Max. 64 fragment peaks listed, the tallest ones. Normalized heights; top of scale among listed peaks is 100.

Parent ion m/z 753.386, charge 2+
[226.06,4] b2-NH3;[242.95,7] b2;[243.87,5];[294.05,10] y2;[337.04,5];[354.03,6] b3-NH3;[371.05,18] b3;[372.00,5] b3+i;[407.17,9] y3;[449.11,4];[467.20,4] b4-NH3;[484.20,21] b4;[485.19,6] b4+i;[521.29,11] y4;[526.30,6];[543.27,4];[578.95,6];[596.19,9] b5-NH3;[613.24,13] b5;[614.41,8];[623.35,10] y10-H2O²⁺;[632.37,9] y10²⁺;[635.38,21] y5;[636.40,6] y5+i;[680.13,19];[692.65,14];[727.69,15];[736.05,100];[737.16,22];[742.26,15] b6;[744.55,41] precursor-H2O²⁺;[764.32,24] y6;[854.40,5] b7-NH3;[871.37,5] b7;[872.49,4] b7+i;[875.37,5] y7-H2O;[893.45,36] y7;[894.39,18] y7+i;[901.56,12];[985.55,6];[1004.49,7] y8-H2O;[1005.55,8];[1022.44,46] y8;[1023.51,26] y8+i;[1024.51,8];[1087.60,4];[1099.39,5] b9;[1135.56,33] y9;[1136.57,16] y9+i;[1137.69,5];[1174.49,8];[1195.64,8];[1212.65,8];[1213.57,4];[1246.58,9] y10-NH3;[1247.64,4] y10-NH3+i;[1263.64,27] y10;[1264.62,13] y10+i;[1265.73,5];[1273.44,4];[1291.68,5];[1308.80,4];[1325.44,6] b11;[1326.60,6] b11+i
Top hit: NQQLEEENNLLR[Label:13C(6)]
Match confidence: confident, 99%
Alternative assignments: n/a
Mods: a heavy SILAC label on R12 | Elemental formula: C55[13C]6H102N20O24 | Monoisotopic mass: 1504.7577 Da | Matched intensity: 63% | Bonds covered: 10 of 11 | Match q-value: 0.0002 | Species: Homo sapiens | Measured neutral mass: 1504.757 Da | Order not shown by the fragments: N1-Q2

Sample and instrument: The sample was sourced from Homo sapiens. SILAC (light/medium/heavy) GFP-Trap IP, SDS-PAGE, ten gel slices, in-gel trypsin digestion, nanoLC on LTQ Orbitrap Elite, CID in ion trap. The sample: strain: Flp-In T-REx 293; material: cells; time: 3 h induction. Protease: trypsin. For these measurements the instrument was LTQ Orbitrap Elite. Low-resolution MS/MS; allow 0.5 m/z on fragment masses.